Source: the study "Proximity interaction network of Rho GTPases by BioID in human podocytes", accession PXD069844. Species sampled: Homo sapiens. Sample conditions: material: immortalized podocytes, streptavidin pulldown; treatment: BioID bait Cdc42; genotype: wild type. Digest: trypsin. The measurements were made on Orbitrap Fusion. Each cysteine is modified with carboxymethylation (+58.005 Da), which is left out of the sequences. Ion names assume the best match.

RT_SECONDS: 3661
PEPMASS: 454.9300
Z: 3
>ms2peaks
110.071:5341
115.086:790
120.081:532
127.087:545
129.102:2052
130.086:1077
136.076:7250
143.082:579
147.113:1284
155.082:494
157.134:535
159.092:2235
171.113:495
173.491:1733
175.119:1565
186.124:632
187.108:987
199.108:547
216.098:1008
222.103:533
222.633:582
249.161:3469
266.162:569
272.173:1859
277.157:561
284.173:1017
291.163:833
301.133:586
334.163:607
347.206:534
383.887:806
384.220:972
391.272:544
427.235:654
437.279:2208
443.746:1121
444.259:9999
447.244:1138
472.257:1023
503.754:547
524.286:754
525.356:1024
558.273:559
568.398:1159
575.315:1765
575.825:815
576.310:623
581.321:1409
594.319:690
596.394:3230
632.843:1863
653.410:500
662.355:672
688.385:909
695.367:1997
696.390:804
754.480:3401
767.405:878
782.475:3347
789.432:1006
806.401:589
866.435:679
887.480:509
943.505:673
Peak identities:
110.071,imm. H
120.081,b2-NH3^2
159.092,imm. W
175.119,y1
222.633,y4^2
291.163,y5^2
347.206,y3
427.235,y4-NH3
444.259,y4
525.356,b5
568.398,a6
581.321,y5
596.394,b6
754.480,a7
767.405,y6
782.475,b7
Hits:
1. RVGIVAWHPTAR [99%]
Modifications: none
Calculated mass: 1361.7680 Da
Mass error: +0.1 ppm
Matched intensity: 41%
Backbone bonds with an ion: 6 of 11
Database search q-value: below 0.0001
Source protein: Coronin-1C (CORO1C, Q9ULV4)
Location: 132-143
Precursor neutral mass: 1361.768 Da
Order taken from the database: R1-V5, T10-A11